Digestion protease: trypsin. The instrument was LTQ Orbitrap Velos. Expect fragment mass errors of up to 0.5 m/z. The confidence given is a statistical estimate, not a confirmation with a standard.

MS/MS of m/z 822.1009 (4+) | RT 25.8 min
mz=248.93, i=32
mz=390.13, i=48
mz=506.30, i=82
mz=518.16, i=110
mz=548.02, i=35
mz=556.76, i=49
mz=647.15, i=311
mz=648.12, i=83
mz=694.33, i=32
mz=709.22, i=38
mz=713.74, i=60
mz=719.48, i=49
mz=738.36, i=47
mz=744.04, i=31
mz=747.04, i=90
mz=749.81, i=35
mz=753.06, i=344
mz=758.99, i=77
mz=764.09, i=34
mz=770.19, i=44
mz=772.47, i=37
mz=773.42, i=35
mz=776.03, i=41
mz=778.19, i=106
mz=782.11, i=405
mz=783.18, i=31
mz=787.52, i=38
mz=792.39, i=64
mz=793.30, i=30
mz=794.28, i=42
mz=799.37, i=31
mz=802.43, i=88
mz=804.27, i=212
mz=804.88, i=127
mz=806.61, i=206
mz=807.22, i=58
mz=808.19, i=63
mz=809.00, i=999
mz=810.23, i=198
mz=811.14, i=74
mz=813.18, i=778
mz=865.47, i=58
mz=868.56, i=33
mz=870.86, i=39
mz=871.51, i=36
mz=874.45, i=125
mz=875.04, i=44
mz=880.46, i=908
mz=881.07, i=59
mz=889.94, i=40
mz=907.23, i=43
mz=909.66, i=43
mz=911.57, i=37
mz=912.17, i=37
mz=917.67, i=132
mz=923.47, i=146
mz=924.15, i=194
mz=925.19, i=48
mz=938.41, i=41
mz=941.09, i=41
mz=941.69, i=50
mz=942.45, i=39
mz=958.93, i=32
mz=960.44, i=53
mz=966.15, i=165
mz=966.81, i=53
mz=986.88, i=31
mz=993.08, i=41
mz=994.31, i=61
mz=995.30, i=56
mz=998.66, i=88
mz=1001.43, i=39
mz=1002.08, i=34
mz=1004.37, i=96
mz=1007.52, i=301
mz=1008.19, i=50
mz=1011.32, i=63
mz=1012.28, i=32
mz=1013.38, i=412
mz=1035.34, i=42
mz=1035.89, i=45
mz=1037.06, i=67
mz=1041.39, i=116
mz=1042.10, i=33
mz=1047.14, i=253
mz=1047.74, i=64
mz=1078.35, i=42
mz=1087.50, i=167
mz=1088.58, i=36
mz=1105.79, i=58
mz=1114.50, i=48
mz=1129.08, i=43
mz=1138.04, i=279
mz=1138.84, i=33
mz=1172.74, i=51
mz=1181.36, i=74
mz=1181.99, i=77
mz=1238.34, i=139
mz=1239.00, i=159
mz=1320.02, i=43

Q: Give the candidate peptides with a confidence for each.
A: TFYSCTTEGRQDGHLWCSTTSNYEQDQK
Estimated confidence: secure, 99%

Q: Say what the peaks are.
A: {"390.13": "y3+", "518.16": "y4+", "647.15": "y5+", "810.23": "y6+", "924.15": "y7+", "1011.32": "y8+", "506.30": "y8++", "1013.38": "y26+++", "248.93": "b2+", "804.27": "b7+", "1087.50": "b19++", "1138.04": "b20++", "1181.36": "b21++", "1239.00": "b22++", "1320.02": "b23++", "880.46": "b23+++", "923.47": "b24+++", "966.15": "b25+++", "1004.37": "b26+++", "1047.14": "b27+++", "907.23": "y7-NH3+", "994.31": "y8-NH3+", "648.12": "y5+ iso1", "811.14": "y6+ iso1", "925.19": "y7+ iso1", "1012.28": "y8+ iso1"}

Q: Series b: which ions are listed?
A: b2, b7, b19, b20, b21, b22, b23, b24, b25, b26 and b27.

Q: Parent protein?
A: Fibronectin (FN1, P02751), residues 370 to 397.

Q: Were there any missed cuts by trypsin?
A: 1 missed: after R10.

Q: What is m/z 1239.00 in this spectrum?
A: At m/z 1239.00 the ion is b22++, which denotes the first 22 residues (TFYSCTTEGRQDGHLWCSTTSN), charge 2+.